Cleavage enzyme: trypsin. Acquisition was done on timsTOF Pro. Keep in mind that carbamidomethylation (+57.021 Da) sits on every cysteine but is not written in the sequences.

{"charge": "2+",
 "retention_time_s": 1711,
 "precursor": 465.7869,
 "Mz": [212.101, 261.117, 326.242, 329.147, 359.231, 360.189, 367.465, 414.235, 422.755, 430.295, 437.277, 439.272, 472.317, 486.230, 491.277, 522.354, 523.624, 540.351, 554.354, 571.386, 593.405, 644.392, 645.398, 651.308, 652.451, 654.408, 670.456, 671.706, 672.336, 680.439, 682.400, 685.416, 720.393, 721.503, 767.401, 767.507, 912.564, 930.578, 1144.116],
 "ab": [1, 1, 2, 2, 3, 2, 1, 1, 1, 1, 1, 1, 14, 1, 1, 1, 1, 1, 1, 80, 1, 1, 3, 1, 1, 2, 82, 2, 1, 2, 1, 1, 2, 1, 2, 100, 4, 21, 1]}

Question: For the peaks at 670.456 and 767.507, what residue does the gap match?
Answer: The observed gap, 97.051, agrees with the residue mass of proline (P), 97.053.

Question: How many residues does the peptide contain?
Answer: It contains 8 residues.

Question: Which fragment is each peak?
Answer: y3 (359.231); y4 (472.317); y5 (571.386); y6 (670.456); y7 (767.507); b2 (261.117); b3 (360.189); b6 (685.416); y5-NH3 (554.354); internal VLL (326.242)

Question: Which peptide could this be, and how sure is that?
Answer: YPVVLLAR, high, 99%

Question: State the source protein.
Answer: NAD(P)-binding protein (PDIGIT_LOCUS842, A0A9W4XDG4), residues 28 to 35.

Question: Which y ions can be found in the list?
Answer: y3, y4, y5, y6 and y7.

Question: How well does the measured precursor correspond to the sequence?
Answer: -11.4 ppm, based on a calculated m/z of 465.7922.